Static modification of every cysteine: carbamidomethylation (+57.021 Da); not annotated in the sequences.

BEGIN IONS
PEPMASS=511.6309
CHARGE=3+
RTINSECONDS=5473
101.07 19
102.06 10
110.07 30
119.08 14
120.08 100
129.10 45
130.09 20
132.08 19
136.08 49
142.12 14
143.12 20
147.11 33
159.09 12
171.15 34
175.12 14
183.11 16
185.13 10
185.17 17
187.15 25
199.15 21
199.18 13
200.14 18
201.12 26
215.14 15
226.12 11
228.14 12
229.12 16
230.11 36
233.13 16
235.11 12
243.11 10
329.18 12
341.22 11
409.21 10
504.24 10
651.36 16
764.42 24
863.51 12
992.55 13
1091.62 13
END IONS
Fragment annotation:
ion	m/z
Q immonium	101.07
E immonium	102.06
F immonium	120.08
y1-H2O	129.10
y1-NH3	130.09
y1	147.11
a2	187.15
b2	215.14
int(TQV)	329.18
y3	409.21
y5	651.36
y7	863.51
y8	992.55
y9	1091.62
Best match: ITQVVEVINKFDK (very strong)
Mods: none | Chemical formula: C70H117N17O21 | Calculated mass: 1531.8610 Da | Precursor error: +6.4 ppm | Bonds covered: 7 of 12 | Protein: ATP-dependent RNA helicase DBP3 (DBP3, Q5APT8) | Location: 370-382 | Stretches of unproven order: I1-T2, Q3-V4, V7-I8, N9-K10, F11-D12

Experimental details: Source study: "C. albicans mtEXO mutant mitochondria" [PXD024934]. Material from Candida albicans was analysed. For digestion, trypsin was used. Mass spectrometer LTQ Orbitrap Elite, fragmentation HCD.